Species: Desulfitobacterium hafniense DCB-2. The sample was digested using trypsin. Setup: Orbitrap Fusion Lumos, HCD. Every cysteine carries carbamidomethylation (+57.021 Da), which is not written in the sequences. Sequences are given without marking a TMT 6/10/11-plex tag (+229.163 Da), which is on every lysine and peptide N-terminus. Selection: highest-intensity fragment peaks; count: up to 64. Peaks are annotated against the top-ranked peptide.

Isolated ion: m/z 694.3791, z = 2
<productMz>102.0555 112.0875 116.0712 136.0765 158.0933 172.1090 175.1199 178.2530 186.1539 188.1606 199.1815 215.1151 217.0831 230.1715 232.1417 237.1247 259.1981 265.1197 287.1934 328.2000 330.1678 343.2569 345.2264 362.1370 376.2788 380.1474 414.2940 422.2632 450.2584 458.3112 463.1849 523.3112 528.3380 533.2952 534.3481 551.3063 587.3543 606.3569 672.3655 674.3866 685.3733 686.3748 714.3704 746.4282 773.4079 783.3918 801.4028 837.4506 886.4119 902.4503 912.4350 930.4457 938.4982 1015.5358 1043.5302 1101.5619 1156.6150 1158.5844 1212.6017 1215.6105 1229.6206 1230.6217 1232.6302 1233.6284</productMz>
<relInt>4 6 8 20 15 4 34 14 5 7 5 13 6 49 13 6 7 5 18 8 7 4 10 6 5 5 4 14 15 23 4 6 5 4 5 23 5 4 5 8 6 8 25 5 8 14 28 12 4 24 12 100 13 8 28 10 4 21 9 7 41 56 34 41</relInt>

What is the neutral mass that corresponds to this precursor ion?
Result 1386.744 Da; calc: (m/z − 1.00728) × 2.

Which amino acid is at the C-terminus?
Arginine, written R.

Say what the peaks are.
930.4457 (b6), 230.1715 (whole tag), 175.1199 (y1), 801.4028 (b5), 1043.5302 (b7), 714.3704 (b4), 902.4503 (a6), 458.3112 (y4), 551.3063 (b3), 136.0765 (imm Y), 287.1934 (b1), 450.2584 (b2), 158.0933 (y1-NH3), 422.2632 (a2), 783.3918 (b5-H2O), 938.4982 (y8), 232.1417 (y2), 215.1151 (y2-NH3), 912.4350 (b6-H2O), 837.4506 (y7), 345.2264 (y3), 1101.5619 (y9), 686.3748 (a4), 1015.5358 (a7), 328.2000 (y3-NH3), 674.3866 (y6), 773.4079 (a5), 259.1981 (a1), 330.1678 (int(SEI)), 523.3112 (a3), 112.0875 (imm R-NH3), 685.3733 (p-H2O++), 362.1370 (int(YSE-H2O)), 237.1247 (int(YT-CO)), 217.0831 (int(SE)), 587.3543 (y5), 380.1474 (int(YSE)), 265.1197 (int(YT)), 102.0555 (imm E), 1156.6150 (b8), 533.2952 (b3-H2O)

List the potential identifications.
GYTYSEIIGR
Match confidence: 99%
Other candidates: none found